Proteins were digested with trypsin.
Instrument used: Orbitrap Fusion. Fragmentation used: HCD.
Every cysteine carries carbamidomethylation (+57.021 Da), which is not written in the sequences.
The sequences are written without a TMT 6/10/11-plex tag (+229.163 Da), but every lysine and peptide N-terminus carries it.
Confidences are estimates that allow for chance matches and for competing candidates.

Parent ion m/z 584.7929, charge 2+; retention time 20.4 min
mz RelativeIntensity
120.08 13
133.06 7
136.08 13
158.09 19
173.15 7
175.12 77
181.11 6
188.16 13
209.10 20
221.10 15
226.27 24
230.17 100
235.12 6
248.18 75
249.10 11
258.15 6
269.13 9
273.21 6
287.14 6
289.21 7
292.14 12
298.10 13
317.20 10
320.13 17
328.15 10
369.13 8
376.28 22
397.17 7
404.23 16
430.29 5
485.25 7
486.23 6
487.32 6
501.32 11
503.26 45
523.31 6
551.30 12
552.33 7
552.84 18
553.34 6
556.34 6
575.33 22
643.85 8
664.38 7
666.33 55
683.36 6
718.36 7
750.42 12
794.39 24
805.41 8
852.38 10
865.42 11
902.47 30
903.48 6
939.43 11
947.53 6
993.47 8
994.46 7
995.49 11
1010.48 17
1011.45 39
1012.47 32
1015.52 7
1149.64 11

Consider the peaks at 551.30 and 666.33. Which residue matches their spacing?
Between the peaks lies a gap of 115.03, matching aspartate (D), for which the residue mass is 115.03.

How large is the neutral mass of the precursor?
It comes to 1167.571 Da, via (m/z − 1.00728) × 2.

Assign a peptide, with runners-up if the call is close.
  SSFDQAER (0.99)

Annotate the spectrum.
120.08 -> imm(F) | 158.09 -> y1-NH3 | 175.12 -> y1 | 230.17 -> cleaved tag | 287.14 -> y2-NH3 | 289.21 -> a1 | 317.20 -> b1 | 404.23 -> b2 | 485.25 -> y4-H2O | 486.23 -> y4-NH3 | 503.26 -> y4 | 551.30 -> b3 | 666.33 -> b4 | 794.39 -> b5 | 852.38 -> y7 | 865.42 -> b6 | 994.46 -> b7

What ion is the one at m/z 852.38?
The peak at m/z 852.38 is y7: the last 7 residues (SFDQAER), charge 1+.

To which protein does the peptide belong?
Isoform 2 of Elongation factor 1-delta (EEF1D, P29692-2), residues 168 to 175.

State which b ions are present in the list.
b1, b2, b3, b4, b5, b6 and b7.

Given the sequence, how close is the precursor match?
-0.9 ppm, based on a calculated m/z of 584.7934.